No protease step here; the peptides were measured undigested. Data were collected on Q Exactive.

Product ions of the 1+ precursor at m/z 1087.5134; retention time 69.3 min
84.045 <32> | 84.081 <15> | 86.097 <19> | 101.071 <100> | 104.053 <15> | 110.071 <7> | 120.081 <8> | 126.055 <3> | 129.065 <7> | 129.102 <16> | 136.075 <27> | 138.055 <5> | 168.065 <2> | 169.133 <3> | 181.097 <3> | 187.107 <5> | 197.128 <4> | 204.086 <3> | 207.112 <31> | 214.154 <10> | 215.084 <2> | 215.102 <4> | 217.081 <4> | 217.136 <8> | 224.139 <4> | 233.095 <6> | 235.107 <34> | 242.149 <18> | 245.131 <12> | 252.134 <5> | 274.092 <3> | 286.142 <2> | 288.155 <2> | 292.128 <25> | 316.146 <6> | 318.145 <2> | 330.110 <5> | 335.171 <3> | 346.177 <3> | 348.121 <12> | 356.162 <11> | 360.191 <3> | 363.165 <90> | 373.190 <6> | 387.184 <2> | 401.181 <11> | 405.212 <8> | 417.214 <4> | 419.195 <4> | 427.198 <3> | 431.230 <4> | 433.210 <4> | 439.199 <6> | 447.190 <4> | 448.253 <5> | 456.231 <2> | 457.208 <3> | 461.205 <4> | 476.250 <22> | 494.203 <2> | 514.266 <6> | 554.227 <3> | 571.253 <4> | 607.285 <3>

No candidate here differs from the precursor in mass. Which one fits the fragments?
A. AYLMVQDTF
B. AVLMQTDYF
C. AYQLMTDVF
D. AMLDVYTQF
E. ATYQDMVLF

C
In terms of matched b and y ions, the counts are 1 for A, 0 for B, 4 for C, 0 for D and 0 for E.

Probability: 95%
Ions assigned: 235.107 -> b2 | 363.165 -> b3 | 476.250 -> b4 | 607.285 -> b5 | 207.112 -> a2 | 335.171 -> a3 | 448.253 -> a4 | 330.110 -> internal-MTD-H2O | 346.177 -> internal-LMT | 348.121 -> internal-MTD | 373.190 -> internal-QLM | 405.212 -> internal-YQL | 447.190 -> internal-MTDV | 461.205 -> internal-LMTD | 84.045 -> immonium Q-NH3 | 86.097 -> immonium L/I | 101.071 -> immonium Q | 104.053 -> immonium M | 120.081 -> immonium F | 136.075 -> immonium Y